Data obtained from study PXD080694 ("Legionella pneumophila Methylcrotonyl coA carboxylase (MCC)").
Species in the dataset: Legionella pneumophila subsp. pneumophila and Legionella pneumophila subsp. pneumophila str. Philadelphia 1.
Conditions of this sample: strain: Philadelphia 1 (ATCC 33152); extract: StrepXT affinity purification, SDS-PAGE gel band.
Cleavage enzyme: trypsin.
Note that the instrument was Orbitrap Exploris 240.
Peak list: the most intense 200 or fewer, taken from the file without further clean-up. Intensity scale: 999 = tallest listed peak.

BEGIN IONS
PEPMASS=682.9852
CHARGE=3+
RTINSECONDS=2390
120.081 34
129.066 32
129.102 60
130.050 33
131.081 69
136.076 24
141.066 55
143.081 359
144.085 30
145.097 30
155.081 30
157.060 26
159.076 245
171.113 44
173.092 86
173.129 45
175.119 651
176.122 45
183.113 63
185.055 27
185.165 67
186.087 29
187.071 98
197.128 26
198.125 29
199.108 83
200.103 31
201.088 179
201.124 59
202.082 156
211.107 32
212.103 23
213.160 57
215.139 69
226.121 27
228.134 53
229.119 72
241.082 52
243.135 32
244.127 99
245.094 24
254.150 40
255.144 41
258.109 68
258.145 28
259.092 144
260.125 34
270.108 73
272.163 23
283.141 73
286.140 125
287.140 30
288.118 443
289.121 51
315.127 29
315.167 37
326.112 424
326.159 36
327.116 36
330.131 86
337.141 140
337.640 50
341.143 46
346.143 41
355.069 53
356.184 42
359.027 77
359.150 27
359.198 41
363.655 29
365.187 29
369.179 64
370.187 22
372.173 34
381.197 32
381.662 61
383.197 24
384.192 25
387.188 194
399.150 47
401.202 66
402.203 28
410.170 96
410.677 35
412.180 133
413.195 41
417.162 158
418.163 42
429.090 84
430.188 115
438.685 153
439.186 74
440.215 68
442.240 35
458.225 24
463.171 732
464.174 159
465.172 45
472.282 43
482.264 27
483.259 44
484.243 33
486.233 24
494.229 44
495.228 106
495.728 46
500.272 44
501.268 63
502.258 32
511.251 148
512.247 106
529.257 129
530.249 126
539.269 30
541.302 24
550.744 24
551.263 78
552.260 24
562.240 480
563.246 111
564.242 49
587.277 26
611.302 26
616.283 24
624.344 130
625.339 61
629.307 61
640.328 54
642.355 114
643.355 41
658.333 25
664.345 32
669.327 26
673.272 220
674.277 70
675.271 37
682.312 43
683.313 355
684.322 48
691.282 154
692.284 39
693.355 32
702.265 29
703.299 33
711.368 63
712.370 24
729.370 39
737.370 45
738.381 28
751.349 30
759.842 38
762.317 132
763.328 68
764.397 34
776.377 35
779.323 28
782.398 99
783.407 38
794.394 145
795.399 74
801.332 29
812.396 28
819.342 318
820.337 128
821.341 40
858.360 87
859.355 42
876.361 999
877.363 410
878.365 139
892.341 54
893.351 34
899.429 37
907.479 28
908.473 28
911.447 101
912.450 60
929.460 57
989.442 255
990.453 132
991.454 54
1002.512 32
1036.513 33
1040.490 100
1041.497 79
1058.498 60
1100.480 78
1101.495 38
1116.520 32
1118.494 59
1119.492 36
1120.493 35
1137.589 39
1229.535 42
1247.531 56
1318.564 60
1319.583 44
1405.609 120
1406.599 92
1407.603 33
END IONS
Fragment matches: 129.066 is internal GA, 131.081 is internal TG-CO, 141.066 is internal TG-H2O, 143.081 is b2, 144.085 is b2 13C, 145.097 is internal AT-CO, 155.081 is internal AT-H2O, 159.076 is internal TG, 171.113 is internal LG, 173.092 is internal AT, 173.129 is internal IS-CO, 175.119 is y1, 176.122 is y1 13C, 183.113 is internal IS-H2O, 185.165 is internal VI-CO, 186.087 is internal GGA, 187.071 is internal GE, 201.088 is internal AE, 201.124 is internal IS, 211.107 is internal EV-H2O, 213.160 is internal VI, 215.139 is internal EL-CO, 226.121 is b3-H2O, 228.134 is internal LGG, 229.119 is internal EV, 241.082 is internal EE-H2O, 243.135 is internal EL, 244.127 is b3, 258.109 is internal GAE, 259.092 is internal EE, 270.108 is internal TGE-H2O, 283.141 is b4-H2O, 286.140 is internal GEV, 288.118 is internal TGE, 289.121 is internal TGE 13C, 315.127 is internal GGAE, 326.112 is y2, 327.116 is y2 13C, 330.131 is internal AEE, 337.141 is y5-H2O++, 337.640 is y5-H2O++ 13C, 346.143 is y5++, 372.173 is internal EEL, 381.662 is y6++, 387.188 is internal TGEV, 401.202 is internal ISAE, 402.203 is internal ISAE 13C, 410.170 is y7++, 412.180 is b5-H2O, 417.162 is internal SAEE, 418.163 is internal SAEE 13C, 430.188 is b5, 438.685 is y8++, 439.186 is y8++ 13C, 463.171 is y3, 464.174 is y3 13C, 495.228 is y9++, 495.728 is y9++ 13C, 501.268 is a6, 511.251 is b6-H2O, 529.257 is b6, 550.744 is y10-H2O++, 562.240 is y4, 563.246 is y4 13C, 624.344 is b7-H2O, 673.272 is y5-H2O, 674.277 is y5-H2O 13C, 691.282 is y5, 692.284 is y5 13C, 703.299 is y13++, 711.368 is b8-H2O, 712.370 is b8-H2O 13C, 729.370 is b8, 759.842 is y14++, 762.317 is y6, 782.398 is b9-H2O, 783.407 is b9-H2O 13C, 801.332 is y7-H2O, 819.342 is y7, 858.360 is y8-H2O, 876.361 is y8, 877.363 is y8 13C, 878.365 is y8 13C2, 911.447 is b10-H2O, 912.450 is b10-H2O 13C, 929.460 is b10, 989.442 is y9, 990.453 is y9 13C, 991.454 is y9 13C2, 1040.490 is b11-H2O, 1041.497 is b11-H2O 13C, 1058.498 is b11, 1100.480 is y10-H2O, 1118.494 is y10, 1119.492 is y10 13C, 1120.493 is y10 13C2, 1229.535 is y11-H2O, 1247.531 is y11, 1318.564 is y12, 1405.609 is y13
Proposed peptide: AATGEVISAEELGGAEVHC[Trioxidation]R
Confidence in the match: 90%
Modified residues: trioxidation on C19
Formula: C82H135N25O34S
Calculated monoisotopic mass: 2045.9324 Da
Mass error: +0.7 ppm
Share of listed intensity explained: 72%
Bond coverage: 17 of 19
Protein match: Propionyl CoA carboxylase beta subunit (lpg1827, Q5ZUH1)
Organism: Legionella pneumophila
Measured neutral mass: 2045.934 Da
Residues the ladder does not order: G4-E5